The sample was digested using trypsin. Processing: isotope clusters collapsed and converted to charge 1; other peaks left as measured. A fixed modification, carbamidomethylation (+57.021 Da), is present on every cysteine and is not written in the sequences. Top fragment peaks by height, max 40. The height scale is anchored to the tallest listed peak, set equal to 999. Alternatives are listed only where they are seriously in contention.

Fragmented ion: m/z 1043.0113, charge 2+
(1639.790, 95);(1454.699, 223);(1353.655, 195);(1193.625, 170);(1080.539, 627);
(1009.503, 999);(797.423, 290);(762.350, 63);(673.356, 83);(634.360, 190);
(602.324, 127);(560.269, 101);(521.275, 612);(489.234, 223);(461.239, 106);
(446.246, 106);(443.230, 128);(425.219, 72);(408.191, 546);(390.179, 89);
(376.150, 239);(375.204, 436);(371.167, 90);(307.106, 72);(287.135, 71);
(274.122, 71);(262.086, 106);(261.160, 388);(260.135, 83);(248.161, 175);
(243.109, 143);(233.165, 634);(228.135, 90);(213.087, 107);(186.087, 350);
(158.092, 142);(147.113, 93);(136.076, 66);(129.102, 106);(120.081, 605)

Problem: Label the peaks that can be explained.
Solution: imm(F) (120.08), y1-18 (129.10), imm(Y) (136.08), y1 (147.11), internal NA-28 (158.09), internal NA (186.09), internal PD (213.09), internal IN (228.14), a2 (233.17), internal NAG (243.11), y2 (248.16), b2 (261.16), internal TC (262.09), internal CI (274.12), internal GQT (287.14), internal NAGQ (371.17), b3 (375.20), internal PDY (376.15), y3-18 (390.18), y3 (408.19), internal PDYI (489.23), y4 (521.28), y5 (634.36), internal PDYILC (762.35), y6 (797.42), y8 (1009.50), y9 (1080.54), y10 (1193.63), y11 (1353.66), y12 (1454.70), y14 (1639.79)

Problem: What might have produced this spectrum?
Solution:
1. FINAGQTCIAPDYILCTK (confidence 0.99)